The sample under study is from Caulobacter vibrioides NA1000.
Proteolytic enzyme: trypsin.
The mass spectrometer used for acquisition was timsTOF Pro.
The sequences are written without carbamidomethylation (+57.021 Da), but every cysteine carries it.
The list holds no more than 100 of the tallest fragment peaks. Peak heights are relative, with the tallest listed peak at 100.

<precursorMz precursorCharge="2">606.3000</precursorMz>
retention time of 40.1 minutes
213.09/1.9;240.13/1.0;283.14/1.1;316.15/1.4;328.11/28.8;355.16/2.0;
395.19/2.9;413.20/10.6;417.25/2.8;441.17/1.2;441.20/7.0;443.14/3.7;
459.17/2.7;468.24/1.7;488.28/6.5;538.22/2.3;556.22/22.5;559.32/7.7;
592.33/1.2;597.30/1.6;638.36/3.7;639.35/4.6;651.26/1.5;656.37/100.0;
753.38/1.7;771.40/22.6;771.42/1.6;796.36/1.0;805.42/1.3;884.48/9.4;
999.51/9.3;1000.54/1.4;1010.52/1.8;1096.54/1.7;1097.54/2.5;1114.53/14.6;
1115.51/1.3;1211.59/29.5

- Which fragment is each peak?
  - b2, 213.09
- int. PAA, 240.13
- b3, 328.11
- int. DPAA, 355.16
- a4, 413.20
- y3, 417.25
- b4, 441.20
- y4, 488.28
- b5-H2O, 538.22
- b5, 556.22
- y5, 559.32
- parent-H2O^2+, 597.30
- y6-H2O, 638.36
- y6-NH3, 639.35
- y6, 656.37
- y7-H2O, 753.38
- y7, 771.40
- y8, 884.48
- y9, 999.51
- y10-H2O, 1096.54
- y10, 1114.53
- parent, 1211.59

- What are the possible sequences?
  PDDLDPAAIER, 99%

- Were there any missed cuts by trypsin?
  The peptide contains none.

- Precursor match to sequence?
  Compared with the calculated m/z (606.2988), the error amounts to +2.0 ppm.

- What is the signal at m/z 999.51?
  The peak at m/z 999.51 belongs to y9, i.e. the last 9 residues (DLDPAAIER), charge 1+.